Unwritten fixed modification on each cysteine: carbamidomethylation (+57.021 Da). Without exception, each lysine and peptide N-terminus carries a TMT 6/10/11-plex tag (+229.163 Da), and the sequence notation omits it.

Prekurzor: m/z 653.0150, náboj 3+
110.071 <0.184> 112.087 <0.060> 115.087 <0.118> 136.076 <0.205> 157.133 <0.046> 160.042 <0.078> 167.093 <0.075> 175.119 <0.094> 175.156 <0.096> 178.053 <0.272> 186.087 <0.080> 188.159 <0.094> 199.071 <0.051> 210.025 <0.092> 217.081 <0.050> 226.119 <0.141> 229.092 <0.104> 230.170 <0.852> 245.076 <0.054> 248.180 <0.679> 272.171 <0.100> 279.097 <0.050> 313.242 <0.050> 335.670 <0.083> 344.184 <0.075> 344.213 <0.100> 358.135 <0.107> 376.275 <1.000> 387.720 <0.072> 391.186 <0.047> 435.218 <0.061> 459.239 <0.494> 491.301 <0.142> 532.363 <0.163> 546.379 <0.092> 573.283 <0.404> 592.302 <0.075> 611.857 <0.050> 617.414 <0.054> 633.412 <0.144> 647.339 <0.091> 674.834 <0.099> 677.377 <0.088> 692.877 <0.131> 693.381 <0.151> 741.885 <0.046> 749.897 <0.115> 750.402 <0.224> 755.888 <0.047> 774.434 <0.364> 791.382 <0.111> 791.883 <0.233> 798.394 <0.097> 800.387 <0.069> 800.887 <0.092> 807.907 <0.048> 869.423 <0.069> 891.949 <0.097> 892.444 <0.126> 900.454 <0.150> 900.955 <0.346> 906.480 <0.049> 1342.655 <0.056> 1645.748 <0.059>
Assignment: NDNPQAASRPWDK, probability 0.99
Modified residues: only the fixed ones
Molecular formula: C79[13C]8H135N23[15N]2O26
Calculated monoisotopic mass: 1956.0219 Da
Precursor error: +0.6 ppm
Explained intensity: 45%
Bond coverage: 9 of 12
Annotated peaks: 376.275 y1 +K, 491.301 y2 +D, 677.377 y3 +W, 774.434 y4 +P, 387.720 y4++, 692.877 y10++, 749.897 y11++ +N, 344.213 b1 +N, 459.239 b2 +D, 573.283 b3 +N, 798.394 b5 +PQ, 869.423 b6 +A, 592.302 b9++ +ASR, 791.382 b12++ +PWD, 647.339 prec-NH3+++, 112.087 immonium R-NH3, 230.170 tag ion, 693.381 y10++ isotope

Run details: Digestion: trypsin.